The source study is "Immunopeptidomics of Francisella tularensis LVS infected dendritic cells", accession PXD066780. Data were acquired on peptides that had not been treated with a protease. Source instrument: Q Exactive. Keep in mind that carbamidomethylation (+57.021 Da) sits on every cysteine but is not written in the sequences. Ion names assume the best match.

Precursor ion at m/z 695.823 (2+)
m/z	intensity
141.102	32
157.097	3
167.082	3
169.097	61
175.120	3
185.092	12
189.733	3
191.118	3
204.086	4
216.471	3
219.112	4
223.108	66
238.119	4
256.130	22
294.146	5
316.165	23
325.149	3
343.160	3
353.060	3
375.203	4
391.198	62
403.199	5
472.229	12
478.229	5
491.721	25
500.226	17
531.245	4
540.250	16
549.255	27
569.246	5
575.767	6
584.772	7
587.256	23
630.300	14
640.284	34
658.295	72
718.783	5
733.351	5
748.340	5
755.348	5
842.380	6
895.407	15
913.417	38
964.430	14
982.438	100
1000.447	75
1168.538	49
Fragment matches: y2 +FG (223.108), y3 +A (294.146), y4 +P (391.198), y5 +S (478.229), y8 +PSA (733.351), b5 (500.226), b6 +S (587.256), b7 +A (658.295), b8 +P (755.348), b9 +S (842.380), b10 +A (913.417), b11 +S (1000.447), b12^2 +P (549.255), b13 +A (1168.538), b13^2 (584.772), b6-18 (569.246), b7-18 (640.284), b10-18 (895.407), b11-18 (982.438), b11-18^2 (491.721), b12-18^2 (540.250), b13-18^2 (575.767), a5 (472.229), a7 (630.300), internal-AP-28 (141.102), internal-PS-28 (157.097), internal-PS-18 (167.082), internal-AP (169.097), internal-PS (185.092), internal-AF-28 (191.118), internal-AF (219.112), internal-SAP-18 (238.119), internal-SAP (256.130), internal-PAF (316.165), internal-SAPS (343.160), internal-SPAF (403.199)
Match: FGTGHSAPSASPAFG - 99%
PTMs: none | Elemental formula: C62H87N17O20 | Intensity explained: 94% | Cleavages seen: 9 of 14 | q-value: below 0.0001 | Taxon: Mus musculus | Observed mass: 1389.631 Da | Residues the ladder does not order: F1-H5, F14-G15